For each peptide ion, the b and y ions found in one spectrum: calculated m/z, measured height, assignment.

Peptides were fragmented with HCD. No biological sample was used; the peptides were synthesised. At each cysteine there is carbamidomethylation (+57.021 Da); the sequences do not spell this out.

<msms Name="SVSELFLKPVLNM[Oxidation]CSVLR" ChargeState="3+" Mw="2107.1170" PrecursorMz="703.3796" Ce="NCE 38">
<masses>175.119 187.108 274.140 288.203 387.271 403.182 474.303 516.266 602.812 634.334 666.860 781.370 895.412 1008.497 1107.565 1204.618 1332.713</masses>
<heights>47 100 21 15 11 11 34 5 22 48 26 14 25 22 9 96 6</heights>
<assignment>"y1" "b2" "b3" "y2" "y3" "b4" "y4" "b5" "y10^2" "y5" "y11^2" "y6" "y7" "y8" "y9" "y10" "y11"</assignment>
</msms>

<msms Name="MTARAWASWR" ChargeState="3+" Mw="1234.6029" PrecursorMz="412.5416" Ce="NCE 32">
<masses>175.119 233.095 353.177 361.198 448.230 460.234 466.746 502.265 519.267 531.271 552.789 705.347 776.384</masses>
<heights>22 2 1 5 13 1 2 40 16 7 100 8 12</heights>
<assignment>"y1" "b2" "y5^2" "y2" "y3" "b4" "y7^2" "y8^2" "y4" "b5" "y9^2" "y5" "y6"</assignment>
</msms>

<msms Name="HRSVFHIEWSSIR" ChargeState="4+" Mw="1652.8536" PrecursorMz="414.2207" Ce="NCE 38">
<masses>147.587 175.119 191.103 255.470 288.203 294.167 314.172 375.235 381.199 382.701 439.243 462.267 480.268 503.764 627.336 648.346 764.395 777.389</masses>
<heights>2 43 4 2 13 8 10 36 6 59 8 55 15 4 100 31 24 11</heights>
<assignment>"b2^2" "y1" "b3^2" "b6^3" "y2" "b2" "b5^2" "y3" "b3" "b6^2" "b7^2" "y4" "b4" "b8^2" "b5" "y5" "b6" "y6"</assignment>
</msms>

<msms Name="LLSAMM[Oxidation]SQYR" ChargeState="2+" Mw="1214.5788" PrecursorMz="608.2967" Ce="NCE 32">
<masses>175.119 227.175 314.207 338.182 350.658 385.245 416.178 451.697 466.241 495.213 551.755 553.273 700.308 831.349 902.386 989.418 1102.502</masses>
<heights>7 34 6 6 1 2 14 4 4 4 5 26 26 29 22 100 7</heights>
<assignment>"y1" "b2" "b3" "y2" "y5^2" "b4" "y6^2" "y7^2" "y3" "y8^2" "y9^2" "y4" "y5" "y6" "y7" "y8" "y9"</assignment>
</msms>

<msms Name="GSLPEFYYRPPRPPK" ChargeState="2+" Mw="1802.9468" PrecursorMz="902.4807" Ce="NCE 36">
<masses>244.166 341.218 660.864 691.425 732.375 773.912 1113.536</masses>
<heights>38 59 26 100 16 32 14</heights>
<assignment>"y2" "y3" "y10^2" "y6" "b12^2" "y12^2" "b9"</assignment>
</msms>

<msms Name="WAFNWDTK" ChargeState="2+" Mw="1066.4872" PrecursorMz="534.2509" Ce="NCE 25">
<masses>147.113 248.160 258.124 363.187 405.192 405.693 441.211 519.235 549.267 663.310 705.314 810.378 820.341 881.415</masses>
<heights>8 46 66 11 6 3 1 3 9 23 1 100 5 51</heights>
<assignment>"y1" "y2" "b2" "y3" "b3" "y6^2" "y7^2" "b4" "y4" "y5" "b5" "y6" "b6" "y7"</assignment>
</msms>

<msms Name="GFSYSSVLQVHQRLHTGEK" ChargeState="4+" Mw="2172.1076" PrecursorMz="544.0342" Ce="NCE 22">
<masses>147.113 205.097 292.129 482.604 484.767 553.297 573.648 614.320 628.003 633.327 657.013 666.860 676.341 723.402 772.936 816.452 859.968</masses>
<heights>6 19 7 3 4 5 33 11 22 4 100 3 5 14 6 11 27</heights>
<assignment>"y1" "b2" "b3" "y12^3" "y8^2" "y9^2" "y15^3" "b16^3" "y16^3" "b17^3" "y17^3" "y11^2" "b18^3" "y12^2" "y13^2" "y14^2" "y15^2"</assignment>
</msms>

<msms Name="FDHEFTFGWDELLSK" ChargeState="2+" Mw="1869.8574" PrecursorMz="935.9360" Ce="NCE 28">
<masses>147.113 234.145 347.229 400.162 460.313 529.204 589.356 676.273 777.320 804.888 862.402 890.462 947.483 1094.552 1195.599 1342.668 1411.559 1471.710</masses>
<heights>36 47 30 62 25 61 21 34 25 100 24 20 41 45 49 57 23 30</heights>
<assignment>"y1" "y2" "y3" "b3" "y4" "b4" "y5" "b5" "b6" "y13^2" "y14^2" "y7" "y8" "y9" "y10" "y11" "b11" "y12"</assignment>
</msms>

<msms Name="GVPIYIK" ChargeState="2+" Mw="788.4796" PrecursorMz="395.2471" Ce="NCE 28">
<masses>147.113 254.150 260.197 367.234 423.260 530.297</masses>
<heights>41 12 29 7 100 32</heights>
<assignment>"y1" "b3" "y2" "b4" "y3" "b5"</assignment>
</msms>

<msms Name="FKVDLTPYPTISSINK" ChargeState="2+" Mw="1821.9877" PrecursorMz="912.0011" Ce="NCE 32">
<masses>147.113 261.156 276.171 374.240 375.239 430.248 461.272 490.266 531.287 548.304 560.306 603.350 661.388 704.398 762.436 838.467 838.948 859.488 964.514 1022.552 1119.604 1162.614 1220.652 1333.736 1362.730 1448.763 1449.762 1547.832</masses>
<heights>7 27 52 7 31 2 10 17 2 28 2 13 10 30 5 3 2 62 8 9 100 2 31 9 1 14 14 12</heights>
<assignment>"y1" "y2" "b2" "y3" "b3" "y8^2" "y4" "b4" "b9^2" "y5" "y10^2" "b5" "y6" "b6" "y7" "y15^2" "b15^2" "y8" "b8" "y9" "y10" "b10" "y11" "y12" "b12" "y13" "b13" "y14"</assignment>
</msms>

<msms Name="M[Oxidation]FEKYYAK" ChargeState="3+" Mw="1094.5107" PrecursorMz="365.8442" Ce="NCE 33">
<masses>147.113 191.110 218.150 272.642 295.111 336.689 381.213 401.211 424.154 474.745 544.277 672.372 801.414</masses>
<heights>100 5 88 3 5 3 58 1 3 2 24 7 2</heights>
<assignment>"y1" "y3^2" "y2" "y4^2" "b2" "y5^2" "y3" "y6^2" "b3" "y7^2" "y4" "y5" "y6"</assignment>
</msms>

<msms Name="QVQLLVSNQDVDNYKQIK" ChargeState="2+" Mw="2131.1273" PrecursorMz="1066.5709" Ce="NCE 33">
<masses>147.113 228.134 260.197 356.193 388.255 469.277 516.350 582.361 679.414 681.429 775.894 793.457 832.436 908.484 953.007 1007.552 1122.579 1250.638 1364.680 1451.713 1550.781 1663.865 1776.949</masses>
<heights>6 41 8 100 25 72 34 43 16 13 5 47 4 29 7 27 26 7 17 84 45 7 4</heights>
<assignment>"y1" "b2" "y2" "b3" "y3" "b4" "y4" "b5" "y5" "b6" "y13^2" "y6" "y14^2" "y7" "y16^2" "y8" "y9" "y10" "y11" "y12" "y13" "y14" "y15"</assignment>
</msms>